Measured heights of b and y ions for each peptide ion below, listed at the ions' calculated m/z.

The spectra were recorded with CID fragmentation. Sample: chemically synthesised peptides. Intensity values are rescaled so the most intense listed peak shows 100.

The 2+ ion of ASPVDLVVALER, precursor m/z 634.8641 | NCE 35
304.162 4 y2
355.198 1 b4
417.246 7 y3
470.225 2 b5
488.283 12 y4
555.830 100 y10²⁺
583.309 5 b6
587.351 13 y5
599.346 4 y11²⁺
682.377 8 b7
686.420 8 y6
781.445 8 b8
799.504 4 y7
852.483 6 b9
914.531 6 y8
965.567 3 b10
1013.599 1 y9
1094.609 2 b11
1110.652 2 y10

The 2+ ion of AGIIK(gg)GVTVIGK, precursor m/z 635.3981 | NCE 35
204.134 10 y2
242.150 10 b3
317.218 15 y3
327.700 7 b6²⁺
355.234 7 b4
416.287 8 y4
427.758 1 b8²⁺
458.285 8 y8²⁺
514.827 65 y9²⁺
517.334 20 y5
562.345 1 b11²⁺
571.369 20 y10²⁺
597.372 51 b5
599.880 4 y11²⁺
616.403 6 y6
654.393 4 b6
673.424 100 y7
753.462 16 b7
854.509 6 b8
915.562 47 y8
953.578 16 b9
1028.646 9 y9
1066.662 30 b10
1123.683 4 b11

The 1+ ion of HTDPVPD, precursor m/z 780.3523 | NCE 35
231.098 12 y2
239.114 5 b2
330.166 2 y3
354.141 33 b3
427.219 8 y4
451.194 3 b4
542.246 12 y5
550.262 100 b5
643.293 2 y6
647.315 4 b6

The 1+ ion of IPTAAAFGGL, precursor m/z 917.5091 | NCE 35
383.229 5 b4
393.213 6 y4
454.266 23 b5
464.250 21 y5
525.303 61 b6
535.287 12 y6
606.325 14 y7
672.372 100 b7
707.372 10 y8
729.393 56 b8
786.414 93 b9
804.425 39 y9

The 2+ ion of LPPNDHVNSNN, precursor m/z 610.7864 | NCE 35
211.144 9 b2
247.104 3 y2
334.136 5 y3
422.240 2 b4
444.222 1 b8²⁺
448.179 10 y4
487.738 10 b9²⁺
505.718 15 y9²⁺
537.267 16 b5
544.760 32 b10²⁺
547.247 6 y5
554.244 100 y10²⁺
674.326 6 b6
684.306 6 y6
773.394 22 b7
799.333 2 y7
887.437 13 b8
913.376 1 y8
974.469 6 b9
1010.429 57 y9
1088.512 3 b10
1107.481 1 y10

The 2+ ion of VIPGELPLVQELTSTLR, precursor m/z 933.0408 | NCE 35
609.361 6 b6
706.413 2 b7
819.457 4 y7
826.965 100 y15²⁺
883.507 4 y16²⁺
947.516 6 y8
1046.584 2 y9
1256.721 17 y11
1369.805 2 y12

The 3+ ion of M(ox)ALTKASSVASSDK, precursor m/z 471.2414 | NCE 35
219.080 16 b2
254.124 8 y5²⁺
303.658 8 y6²⁺
332.164 16 b3
349.172 5 y3
360.191 11 b7²⁺
390.690 5 y8²⁺
403.707 8 b8²⁺
426.209 5 y9²⁺
433.212 32 b4
436.204 49 y4
453.242 43 b9²⁺
488.760 5 b10²⁺
490.256 11 y10²⁺
507.241 81 y5
532.276 8 b11²⁺
540.780 62 y11²⁺
561.307 5 b5
597.322 100 y12²⁺
606.309 19 y6
632.344 8 b6
633.306 35 b13²⁺
693.341 11 y7
719.376 8 b7
780.373 5 y8
806.408 8 b8
851.411 5 y9
905.476 3 b9

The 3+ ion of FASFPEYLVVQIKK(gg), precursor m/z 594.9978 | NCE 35
219.113 11 b2
261.156 9 y1
306.145 4 b3
315.700 3 y4²⁺
365.235 10 y5²⁺
389.251 10 y2
414.769 4 y6²⁺
453.213 2 b4
471.311 3 y7²⁺
502.335 18 y3
550.266 1 b5
552.842 3 y8²⁺
617.364 1 y9²⁺
630.393 22 y4
665.890 46 y10²⁺
679.309 2 b6
729.462 23 y5
739.424 9 y11²⁺
761.919 22 b13²⁺
782.940 100 y12²⁺
818.459 17 y13²⁺
828.530 7 y6
842.372 5 b7
941.614 1 y7
955.456 7 b8
1054.524 6 b9

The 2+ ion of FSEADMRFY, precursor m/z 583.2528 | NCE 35
182.081 14 y1
235.108 37 b2
329.150 38 y2
364.150 12 b3
401.681 1 y6²⁺
419.182 4 b7²⁺
435.187 31 b4
466.203 11 y7²⁺
485.251 40 y3
492.716 26 b8²⁺
509.719 10 y8²⁺
550.214 37 b5
616.291 69 y4
681.255 11 b6
731.318 98 y5
802.355 91 y6
837.356 52 b7
931.398 100 y7
984.424 43 b8
1018.430 23 y8

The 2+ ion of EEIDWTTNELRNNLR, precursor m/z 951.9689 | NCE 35
516.289 3 y4
708.871 100 y11²⁺
766.384 3 y12²⁺
785.474 5 y6
822.926 20 y13²⁺
887.448 11 y14²⁺
1387.649 1 b11
1728.819 2 b14